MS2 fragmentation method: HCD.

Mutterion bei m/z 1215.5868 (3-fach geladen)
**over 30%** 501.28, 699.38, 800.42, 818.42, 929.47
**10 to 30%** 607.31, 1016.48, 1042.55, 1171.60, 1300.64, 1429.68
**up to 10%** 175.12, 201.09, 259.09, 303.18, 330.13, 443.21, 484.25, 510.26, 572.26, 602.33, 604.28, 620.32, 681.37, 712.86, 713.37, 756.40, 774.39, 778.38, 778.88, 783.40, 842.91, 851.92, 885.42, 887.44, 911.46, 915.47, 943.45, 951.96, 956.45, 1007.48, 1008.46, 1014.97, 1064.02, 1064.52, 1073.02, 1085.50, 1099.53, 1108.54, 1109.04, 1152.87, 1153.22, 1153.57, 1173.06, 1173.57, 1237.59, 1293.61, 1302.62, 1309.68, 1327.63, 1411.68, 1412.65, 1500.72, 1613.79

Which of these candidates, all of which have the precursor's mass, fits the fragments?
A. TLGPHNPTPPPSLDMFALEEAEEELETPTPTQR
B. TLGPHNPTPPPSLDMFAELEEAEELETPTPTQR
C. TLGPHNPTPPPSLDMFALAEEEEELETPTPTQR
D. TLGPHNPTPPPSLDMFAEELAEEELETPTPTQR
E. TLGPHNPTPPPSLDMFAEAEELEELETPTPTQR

Option: D; peptide: TLGPHNPTPPPSLDMFAEELAEEELETPTPTQR.

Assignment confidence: 99%
Explained peaks:
- y1+ +R, 175.12
- y2+ +Q, 303.18
- y4+ +PT, 501.28
- y5+ +T, 602.33
- y6+ +P, 699.38
- y7+ +T, 800.42
- y8+ +E, 929.47
- y9+ +L, 1042.55
- y10+ +E, 1171.60
- y11+ +E, 1300.64
- y12+ +E, 1429.68
- y13+ +A, 1500.72
- y14+ +L, 1613.79
- b6+, 620.32
- b8+ +PT, 818.42
- b9+ +P, 915.47
- b13+, 1309.68
- b14++ +D, 712.86
- b15++ +M, 778.38
- b16++ +F, 851.92
- b17++ +A, 887.44
- b18++ +E, 951.96
- b19++ +E, 1016.48
- b20++ +L, 1073.02
- b21++ +A, 1108.54
- b22++ +E, 1173.06
- b23++ +E, 1237.59
- y4-NH3+, 484.25
- y6-H2O+, 681.37
- y7-NH3+, 783.40
- y8-H2O+, 911.46
- y12-H2O+, 1411.68
- y12-NH3+, 1412.65
- b16-H2O++, 842.91
- b18-NH3++, 943.45
- b19-H2O++, 1007.48
- b20-H2O++, 1064.02
- b20-NH3++, 1064.52
- b21-H2O++, 1099.53
- int(AE), 201.09
- int(EE), 259.09
- int(AEE), 330.13
- int(AEEL), 443.21
- int(PPSLD), 510.26
- int(PPPSLD), 607.31
- b14++ M+1, 713.37
- b15++ M+1, 778.88
- b21++ M+1, 1109.04
- b22++ M+1, 1173.57